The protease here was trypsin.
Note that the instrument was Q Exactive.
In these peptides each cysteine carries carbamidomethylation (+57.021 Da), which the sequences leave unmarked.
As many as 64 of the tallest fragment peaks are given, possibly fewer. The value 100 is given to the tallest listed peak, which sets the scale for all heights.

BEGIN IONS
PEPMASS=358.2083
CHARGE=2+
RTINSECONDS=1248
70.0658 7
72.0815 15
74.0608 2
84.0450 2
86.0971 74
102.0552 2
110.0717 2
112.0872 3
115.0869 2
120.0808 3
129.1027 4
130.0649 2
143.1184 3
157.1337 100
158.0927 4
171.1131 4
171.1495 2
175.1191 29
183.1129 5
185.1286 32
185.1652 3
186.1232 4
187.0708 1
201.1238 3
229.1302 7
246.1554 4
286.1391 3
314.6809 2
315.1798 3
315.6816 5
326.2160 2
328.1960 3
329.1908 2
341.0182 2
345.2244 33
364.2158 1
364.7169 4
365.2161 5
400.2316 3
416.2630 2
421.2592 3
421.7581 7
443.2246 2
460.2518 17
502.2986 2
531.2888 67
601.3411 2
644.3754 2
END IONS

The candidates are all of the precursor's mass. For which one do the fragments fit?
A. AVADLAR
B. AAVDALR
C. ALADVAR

Candidate C, ALADVAR. Totals of matched b and y ions: 4 for A, 2 for B and 7 for C.

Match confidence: near certain, 99%
Assignments:
y1	175.1191
y2	246.1554
y3	345.2244
y4	460.2518
y5	531.2888
y6	644.3754
b2	185.1286
y1-NH3	158.0927
y2-NH3	229.1302
y3-NH3	328.1960
y4-NH3	443.2246
a2	157.1337
int. VA-CO	143.1184
int. VA	171.1131
int. AD	187.0708
int. ADV	286.1391
immonium V	72.0815
immonium L/I	86.0971
immonium R-NH3	112.0872